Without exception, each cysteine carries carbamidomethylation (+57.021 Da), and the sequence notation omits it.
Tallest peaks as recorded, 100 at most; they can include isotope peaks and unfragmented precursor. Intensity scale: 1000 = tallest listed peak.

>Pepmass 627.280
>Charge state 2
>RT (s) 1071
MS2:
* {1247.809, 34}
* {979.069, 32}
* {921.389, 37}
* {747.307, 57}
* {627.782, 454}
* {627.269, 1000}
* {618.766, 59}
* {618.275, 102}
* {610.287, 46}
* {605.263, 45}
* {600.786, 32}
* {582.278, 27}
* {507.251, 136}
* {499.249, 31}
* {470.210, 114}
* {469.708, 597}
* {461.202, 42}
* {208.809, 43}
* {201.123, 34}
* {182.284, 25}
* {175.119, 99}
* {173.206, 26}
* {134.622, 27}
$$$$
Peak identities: 175.119 -> y_1, 507.251 -> y_5, 469.708 -> y_8^2, 201.123 -> b_2, 747.307 -> b_6, 921.389 -> y_8-NH3, 618.275 -> parent-H2O^2, 618.766 -> parent-NH3^2, 470.210 -> y_8^2+i
Putative IDs:
1. VTDCRDTGSSR (prob. 90%)
Molecular formula: C46H80N18O21S
Calculated mass: 1252.5466 Da
Share of listed intensity explained: 40%
Residues whose order the peaks leave open: V1-T2, C4-D6, T7-S10

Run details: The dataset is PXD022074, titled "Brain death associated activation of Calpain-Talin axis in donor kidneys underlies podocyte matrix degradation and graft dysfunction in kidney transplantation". The analysed material came from Homo sapiens. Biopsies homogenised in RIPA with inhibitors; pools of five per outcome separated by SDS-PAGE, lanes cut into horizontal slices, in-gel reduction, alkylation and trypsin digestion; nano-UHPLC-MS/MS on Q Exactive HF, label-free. Conditions of this sample: run type: fraction series; material: kidney cortex biopsy, pooled; fraction: gel slice 22. The digestion used trypsin. Data acquired on Q Exactive HF.